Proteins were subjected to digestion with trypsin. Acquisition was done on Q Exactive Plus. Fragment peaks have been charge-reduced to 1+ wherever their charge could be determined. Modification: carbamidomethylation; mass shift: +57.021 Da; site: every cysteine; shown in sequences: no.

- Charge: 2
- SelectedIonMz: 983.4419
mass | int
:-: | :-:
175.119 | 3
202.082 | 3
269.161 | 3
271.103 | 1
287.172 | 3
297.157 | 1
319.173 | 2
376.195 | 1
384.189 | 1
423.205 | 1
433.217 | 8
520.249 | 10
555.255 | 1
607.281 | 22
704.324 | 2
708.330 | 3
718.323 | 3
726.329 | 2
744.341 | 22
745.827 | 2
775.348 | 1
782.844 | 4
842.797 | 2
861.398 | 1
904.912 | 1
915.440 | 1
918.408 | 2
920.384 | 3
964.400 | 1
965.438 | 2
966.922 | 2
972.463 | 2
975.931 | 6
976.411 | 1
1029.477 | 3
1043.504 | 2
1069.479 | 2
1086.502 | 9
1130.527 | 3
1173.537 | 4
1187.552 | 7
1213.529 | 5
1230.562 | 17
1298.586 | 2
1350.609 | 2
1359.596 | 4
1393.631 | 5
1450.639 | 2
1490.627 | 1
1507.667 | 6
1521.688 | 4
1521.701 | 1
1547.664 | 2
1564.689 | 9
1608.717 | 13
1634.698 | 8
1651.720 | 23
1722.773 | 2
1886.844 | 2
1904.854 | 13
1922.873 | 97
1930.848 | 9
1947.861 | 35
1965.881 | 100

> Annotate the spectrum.
1965.881 p, 1651.720 y19, 607.281 y7, 744.341 y8, 1230.562 y14, 520.249 y6, 1086.502 y12, 1564.689 y18, 1634.698 y19-NH3, 433.217 y5, 1507.667 y17, 1393.631 y15, 1213.529 y14-NH3, 1359.596 b16, 1173.537 y13, 782.844 y18 2+, 1029.477 y11, 202.082 b3, 175.119 y1, 718.323 b9-H2O, 745.827 y17-NH3 2+, 726.329 y8-H2O, 1450.639 y16, 319.173 y3, 1069.479 y12-NH3, 1547.664 y18-NH3, 972.463 y10, 1490.627 y17-NH3, 976.411 b13-H2O, 384.189 b5-H2O, 297.157 b4-H2O, 915.440 y9, 376.195 y4, 555.255 b8-H2O

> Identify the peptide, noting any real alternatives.
GGSISGGGYGSGGGK[Carbamyl]HSSGGGSR
ID confidence: fairly confident

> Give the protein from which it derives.
Keratin, type II cytoskeletal 2 epidermal (KRT2, P35908, Homo sapiens), residues 581 to 603.